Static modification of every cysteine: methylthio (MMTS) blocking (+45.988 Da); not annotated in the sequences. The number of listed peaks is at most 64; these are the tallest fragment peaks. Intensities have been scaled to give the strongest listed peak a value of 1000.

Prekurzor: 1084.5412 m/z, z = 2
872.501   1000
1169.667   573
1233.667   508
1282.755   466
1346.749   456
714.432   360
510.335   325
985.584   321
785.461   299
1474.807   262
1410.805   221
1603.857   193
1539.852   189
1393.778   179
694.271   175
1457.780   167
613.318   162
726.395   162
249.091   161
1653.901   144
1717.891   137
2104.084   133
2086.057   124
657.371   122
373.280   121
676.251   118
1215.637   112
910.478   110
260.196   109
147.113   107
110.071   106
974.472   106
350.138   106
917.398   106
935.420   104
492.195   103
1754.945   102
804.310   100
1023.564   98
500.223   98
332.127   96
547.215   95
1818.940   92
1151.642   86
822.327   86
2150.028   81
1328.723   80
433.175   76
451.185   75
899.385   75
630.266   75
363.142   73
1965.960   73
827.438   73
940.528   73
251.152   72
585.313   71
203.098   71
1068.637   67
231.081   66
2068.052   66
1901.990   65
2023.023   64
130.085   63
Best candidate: TTM[Oxidation]TNEQLM[Oxidation]TISAGFHLLK
Assignment confidence: 99%
Mods: oxidation on M3 and oxidation on M9 | Chemical formula: C93H154N24O31S2 | Precursor mass error: +1.2 ppm | Share of listed intensity explained: 74% | Cleavages seen: 15 of 18 | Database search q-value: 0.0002 | Source protein: Serum albumin 2 (EOD39_11471, A0A662YVA5) | Precursor neutral mass: 2167.068 Da
Fragment annotation:
872.501  y8
1169.667  y11-CH4SO
1233.667  y11
1282.755  y12-CH4SO
1346.749  y12
714.432  y6
510.335  y4
985.584  y9
785.461  y7
1474.807  y13
1410.805  y13-CH4SO
1603.857  y14
1539.852  y14-CH4SO
694.271  b6
1457.780  y13-NH3
249.091  internal TM[Oxidation]
1653.901  y15-CH4SO
1717.891  y15
373.280  y3
260.196  y2
147.113  y1
110.071  imm(H)
350.138  b3
917.398  b8-H2O
935.420  b8
1754.945  y16-CH4SO
804.310  b7-H2O
332.127  b3-H2O
547.215  b5-H2O
1818.940  y16
822.327  b7
433.175  b4-H2O
451.185  b4
1965.960  y17
251.152  internal HL
231.081  internal TM[Oxidation]-H2O
130.085  y1-NH3

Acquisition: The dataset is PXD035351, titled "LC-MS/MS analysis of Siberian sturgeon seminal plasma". The analysed material came from Acipenser baerii. Sample details: material: seminal plasma; treatment: LH-RH injection. Proteolytic enzyme: trypsin. Instrument = Orbitrap Exploris 480.